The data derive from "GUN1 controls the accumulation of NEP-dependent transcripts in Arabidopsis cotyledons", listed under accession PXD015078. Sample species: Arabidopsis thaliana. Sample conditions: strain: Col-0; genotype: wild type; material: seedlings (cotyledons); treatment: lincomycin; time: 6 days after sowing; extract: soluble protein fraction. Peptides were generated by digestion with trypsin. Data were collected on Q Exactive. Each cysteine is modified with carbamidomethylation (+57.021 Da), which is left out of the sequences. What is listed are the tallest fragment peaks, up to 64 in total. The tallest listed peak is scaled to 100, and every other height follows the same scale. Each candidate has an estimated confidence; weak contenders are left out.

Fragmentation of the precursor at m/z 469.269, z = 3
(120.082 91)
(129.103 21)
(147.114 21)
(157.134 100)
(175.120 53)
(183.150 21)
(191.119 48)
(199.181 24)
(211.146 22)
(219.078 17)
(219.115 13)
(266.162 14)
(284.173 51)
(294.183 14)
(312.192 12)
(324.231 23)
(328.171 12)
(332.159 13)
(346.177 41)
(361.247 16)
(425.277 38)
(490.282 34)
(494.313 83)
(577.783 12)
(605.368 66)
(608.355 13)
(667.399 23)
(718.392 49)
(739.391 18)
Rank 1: TPLLIEMNPIHK
Assignment confidence: almost certain
Calculated monoisotopic mass: 1404.7799 Da
Explained intensity: 34%
Bonds covered: 7 of 11
Ion assignments: y1-H2O at 129.10 | y1 at 147.11 | y2-H2O at 266.16 | y2 at 284.17 | b3-H2O at 294.18 | b3 at 312.19 | internal PLL at 324.23 | b4 at 425.28 | y4 at 494.31 | y5 at 608.36 | b6 at 667.40 | y6 at 739.39